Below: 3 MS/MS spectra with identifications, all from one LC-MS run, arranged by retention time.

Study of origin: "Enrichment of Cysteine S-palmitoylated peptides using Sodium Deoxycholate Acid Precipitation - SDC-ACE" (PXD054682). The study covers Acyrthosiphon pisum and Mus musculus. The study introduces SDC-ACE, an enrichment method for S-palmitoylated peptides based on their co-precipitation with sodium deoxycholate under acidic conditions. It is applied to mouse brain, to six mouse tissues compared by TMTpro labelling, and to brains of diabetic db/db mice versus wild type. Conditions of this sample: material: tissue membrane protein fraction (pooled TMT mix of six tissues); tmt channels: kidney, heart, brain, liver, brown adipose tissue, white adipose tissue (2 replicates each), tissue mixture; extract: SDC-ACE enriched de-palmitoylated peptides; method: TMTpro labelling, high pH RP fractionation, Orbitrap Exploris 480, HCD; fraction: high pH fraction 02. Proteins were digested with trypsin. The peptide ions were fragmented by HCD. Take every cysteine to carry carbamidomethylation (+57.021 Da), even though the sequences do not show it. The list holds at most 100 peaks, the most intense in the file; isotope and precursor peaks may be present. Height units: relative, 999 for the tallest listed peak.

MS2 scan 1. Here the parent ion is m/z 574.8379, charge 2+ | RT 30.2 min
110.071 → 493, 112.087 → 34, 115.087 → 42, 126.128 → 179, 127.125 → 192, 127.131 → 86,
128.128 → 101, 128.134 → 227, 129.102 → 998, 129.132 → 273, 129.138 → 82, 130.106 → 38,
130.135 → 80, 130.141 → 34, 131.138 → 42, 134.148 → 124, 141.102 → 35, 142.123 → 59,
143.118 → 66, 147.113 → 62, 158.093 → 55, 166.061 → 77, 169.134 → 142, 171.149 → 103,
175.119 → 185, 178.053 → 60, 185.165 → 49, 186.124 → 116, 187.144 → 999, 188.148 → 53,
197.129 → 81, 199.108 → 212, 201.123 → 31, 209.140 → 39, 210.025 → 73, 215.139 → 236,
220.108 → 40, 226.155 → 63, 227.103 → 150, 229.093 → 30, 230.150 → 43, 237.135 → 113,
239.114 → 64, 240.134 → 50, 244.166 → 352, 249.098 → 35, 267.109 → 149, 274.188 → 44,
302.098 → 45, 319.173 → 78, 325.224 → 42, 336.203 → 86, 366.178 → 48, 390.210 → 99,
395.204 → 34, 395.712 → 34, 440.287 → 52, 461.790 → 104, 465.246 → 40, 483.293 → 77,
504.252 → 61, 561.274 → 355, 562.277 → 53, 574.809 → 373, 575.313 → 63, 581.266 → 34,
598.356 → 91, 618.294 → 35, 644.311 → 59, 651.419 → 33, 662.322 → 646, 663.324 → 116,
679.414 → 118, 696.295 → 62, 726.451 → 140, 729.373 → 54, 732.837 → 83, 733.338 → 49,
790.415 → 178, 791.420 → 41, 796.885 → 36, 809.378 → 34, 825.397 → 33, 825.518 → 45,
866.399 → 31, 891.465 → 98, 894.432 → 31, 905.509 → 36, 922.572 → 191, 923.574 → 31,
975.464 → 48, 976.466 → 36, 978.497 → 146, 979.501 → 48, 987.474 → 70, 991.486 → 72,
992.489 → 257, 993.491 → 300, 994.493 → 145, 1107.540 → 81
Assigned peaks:
147.113,y1 +K
244.166,y2 +P
598.356,y6
726.451,y7 +K
825.518,y8 +V
922.572,y9 +P
461.790,y9++
227.103,b2 +PE
905.509,b9
129.102,y1-H2O
226.155,y2-H2O
199.108,a2
130.106,y1-H2O M+1
923.574,y9 M+1
Candidates:
  PEPVKSVPAPK: 90%
Intensity explained: 21%
Bond coverage: 6 of 10
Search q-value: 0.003
Protein match: Histone H2B type 1-P (Hist1h2bp, Q8CGP2)
Location: 2-12
Order not fixed by the main ion series: P1-E2, S6-A9

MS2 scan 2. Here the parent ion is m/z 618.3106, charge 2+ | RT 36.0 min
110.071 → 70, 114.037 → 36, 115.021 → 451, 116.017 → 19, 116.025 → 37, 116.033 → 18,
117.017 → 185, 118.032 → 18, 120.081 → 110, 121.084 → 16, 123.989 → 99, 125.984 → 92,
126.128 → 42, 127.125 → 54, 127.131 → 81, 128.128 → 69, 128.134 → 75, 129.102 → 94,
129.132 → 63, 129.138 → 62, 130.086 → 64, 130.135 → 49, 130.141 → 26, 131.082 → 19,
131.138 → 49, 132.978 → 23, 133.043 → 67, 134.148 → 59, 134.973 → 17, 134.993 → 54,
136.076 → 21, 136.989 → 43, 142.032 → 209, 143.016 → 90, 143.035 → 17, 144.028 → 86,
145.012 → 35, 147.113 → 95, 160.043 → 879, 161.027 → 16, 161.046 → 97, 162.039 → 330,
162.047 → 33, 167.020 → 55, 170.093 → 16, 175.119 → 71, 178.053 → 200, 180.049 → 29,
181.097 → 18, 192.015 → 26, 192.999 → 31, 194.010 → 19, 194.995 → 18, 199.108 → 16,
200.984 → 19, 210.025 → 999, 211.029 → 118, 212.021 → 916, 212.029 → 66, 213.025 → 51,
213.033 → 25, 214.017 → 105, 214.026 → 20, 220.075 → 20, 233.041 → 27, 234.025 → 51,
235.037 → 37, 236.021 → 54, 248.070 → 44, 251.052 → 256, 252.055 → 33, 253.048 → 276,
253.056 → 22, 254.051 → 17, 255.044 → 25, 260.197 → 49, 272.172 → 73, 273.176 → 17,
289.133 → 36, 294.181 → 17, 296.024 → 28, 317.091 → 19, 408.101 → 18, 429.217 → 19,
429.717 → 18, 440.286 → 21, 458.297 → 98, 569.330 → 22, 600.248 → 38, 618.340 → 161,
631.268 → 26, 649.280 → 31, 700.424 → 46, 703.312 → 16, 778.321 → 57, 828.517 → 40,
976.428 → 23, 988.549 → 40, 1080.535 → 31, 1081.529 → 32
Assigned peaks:
147.113,y1 +K
260.197,y2 +L
458.297,y4 +PT
700.424,y6 +LE
828.517,y7 +K
988.549,y8 +C
248.070,b2 +SC
408.101,b3 +C
649.280,b5 +KL
778.321,b6 +E
976.428,b8 +PT
129.102,y1-H2O
130.086,y1-NH3
440.286,y4-H2O
569.330,y5-H2O
631.268,b5-H2O
220.075,a2
133.043,imm(C(cam))
Candidates:
  SCCKLEPTLK: 90%
Intensity explained: 10%
Bond coverage: 7 of 9
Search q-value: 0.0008
Protein match: D-amino-acid oxidase (Dao, P18894)
Location: 260-269
Order not fixed by the main ion series: S1-C2, P7-T8

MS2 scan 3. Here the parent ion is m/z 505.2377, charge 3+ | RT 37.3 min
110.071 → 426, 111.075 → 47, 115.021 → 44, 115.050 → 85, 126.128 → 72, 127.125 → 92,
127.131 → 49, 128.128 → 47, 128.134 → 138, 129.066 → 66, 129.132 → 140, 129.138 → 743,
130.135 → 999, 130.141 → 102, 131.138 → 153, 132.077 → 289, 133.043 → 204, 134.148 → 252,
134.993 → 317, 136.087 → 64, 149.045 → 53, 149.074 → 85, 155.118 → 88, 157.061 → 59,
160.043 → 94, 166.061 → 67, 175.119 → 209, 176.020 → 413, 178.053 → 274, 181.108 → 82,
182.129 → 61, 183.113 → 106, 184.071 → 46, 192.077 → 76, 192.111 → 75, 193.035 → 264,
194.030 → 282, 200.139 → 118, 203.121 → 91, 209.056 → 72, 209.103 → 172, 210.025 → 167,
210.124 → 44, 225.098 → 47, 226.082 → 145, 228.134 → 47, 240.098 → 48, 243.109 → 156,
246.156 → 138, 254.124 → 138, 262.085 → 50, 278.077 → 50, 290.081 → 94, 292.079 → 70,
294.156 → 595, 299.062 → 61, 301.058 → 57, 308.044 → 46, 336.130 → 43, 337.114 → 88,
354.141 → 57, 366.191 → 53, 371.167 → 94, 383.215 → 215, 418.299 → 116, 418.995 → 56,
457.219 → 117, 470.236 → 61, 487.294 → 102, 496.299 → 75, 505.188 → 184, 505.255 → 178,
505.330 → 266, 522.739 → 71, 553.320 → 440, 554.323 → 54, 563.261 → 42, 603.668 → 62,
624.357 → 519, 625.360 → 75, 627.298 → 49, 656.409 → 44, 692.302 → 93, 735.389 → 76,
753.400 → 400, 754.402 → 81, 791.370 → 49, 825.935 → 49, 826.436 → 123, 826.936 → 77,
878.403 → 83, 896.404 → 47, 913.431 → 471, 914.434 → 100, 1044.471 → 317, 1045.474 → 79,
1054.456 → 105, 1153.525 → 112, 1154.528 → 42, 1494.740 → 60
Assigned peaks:
175.119,y1 +R
246.156,y2 +A
383.215,y3 +H
192.111,y3++
496.299,y4 +L
553.320,y5 +G
624.357,y6 +A
753.400,y7 +E
913.431,y8 +C
457.219,y8++
1044.471,y9 +M
522.739,y9++
243.109,b2 +NQ
371.167,b3 +Q
470.236,b4 +V
366.191,y3-NH3
735.389,y7-H2O
896.404,y8-NH3
627.298,y11-H2O++
225.098,b2-H2O
226.082,b2-NH3
354.141,b3-NH3
110.071,imm(H)
133.043,imm(C(cam))
111.075,imm(H) M+1
554.323,y5 M+1
625.360,y6 M+1
754.402,y7 M+1
914.434,y8 M+1
1045.474,y9 M+1
Candidates:
  NQQVMCEAGLHAR: 99%
Intensity explained: 34%
Bond coverage: 11 of 12
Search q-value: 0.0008
Protein match: WD repeat and FYVE domain-containing protein 3 (Wdfy3, Q6VNB8)
Location: 891-903
Order not fixed by the main ion series: N1-Q2